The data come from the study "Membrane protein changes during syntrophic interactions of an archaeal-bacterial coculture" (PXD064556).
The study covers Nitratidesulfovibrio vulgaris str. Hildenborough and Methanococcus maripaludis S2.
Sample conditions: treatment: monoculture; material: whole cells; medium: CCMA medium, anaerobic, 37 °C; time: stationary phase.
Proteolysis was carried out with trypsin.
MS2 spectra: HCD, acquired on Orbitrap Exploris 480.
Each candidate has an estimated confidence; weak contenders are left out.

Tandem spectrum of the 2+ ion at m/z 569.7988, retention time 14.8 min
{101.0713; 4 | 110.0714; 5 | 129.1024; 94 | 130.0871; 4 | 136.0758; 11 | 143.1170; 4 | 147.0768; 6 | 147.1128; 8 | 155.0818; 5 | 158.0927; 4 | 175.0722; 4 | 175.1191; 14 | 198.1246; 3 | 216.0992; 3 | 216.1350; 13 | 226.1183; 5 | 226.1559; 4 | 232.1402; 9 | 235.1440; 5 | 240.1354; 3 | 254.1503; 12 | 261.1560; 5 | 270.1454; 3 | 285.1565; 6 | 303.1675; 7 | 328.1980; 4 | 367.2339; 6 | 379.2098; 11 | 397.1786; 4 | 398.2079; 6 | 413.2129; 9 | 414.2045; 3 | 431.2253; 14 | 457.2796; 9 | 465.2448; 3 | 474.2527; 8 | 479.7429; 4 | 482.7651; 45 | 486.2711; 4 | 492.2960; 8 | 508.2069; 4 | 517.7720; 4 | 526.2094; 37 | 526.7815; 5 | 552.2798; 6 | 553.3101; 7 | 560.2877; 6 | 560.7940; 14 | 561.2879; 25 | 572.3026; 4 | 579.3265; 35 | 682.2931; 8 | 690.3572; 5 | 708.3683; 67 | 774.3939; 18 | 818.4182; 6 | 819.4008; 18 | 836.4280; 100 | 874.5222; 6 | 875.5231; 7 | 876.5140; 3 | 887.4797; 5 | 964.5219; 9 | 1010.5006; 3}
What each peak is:
  175.1191 y1 +R
  232.1402 y2 +G
  379.2098 y3 +F
  492.2960 y4 +L
  579.3265 y5 +S
  708.3683 y6 +E
  836.4280 y7 +Q
  964.5219 y8 +K
  482.7651 y8 2+
  175.0722 b2 +SS
  303.1675 b3 +K
  431.2253 b4 +Q
  158.0927 y1-NH3
  690.3572 y6-H2O
  818.4182 y7-H2O
  819.4008 y7-NH3
  474.2527 y8-NH3 2+
  517.7720 y9-NH3 2+
  285.1565 b3-H2O
  413.2129 b4-H2O
  147.0768 a2
  560.7940 prec-H2O 2+
  561.2879 prec-NH3 2+
  198.1246 int(SK-H2O)
  216.1350 int(SK)
  101.0713 Q immonium
Call: SSKQESLFGR
Match confidence: 0.99
Mods: none; Chemical formula: C48H79N15O17; Bonds covered: 8 of 9; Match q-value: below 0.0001; Species: Methanococcus maripaludis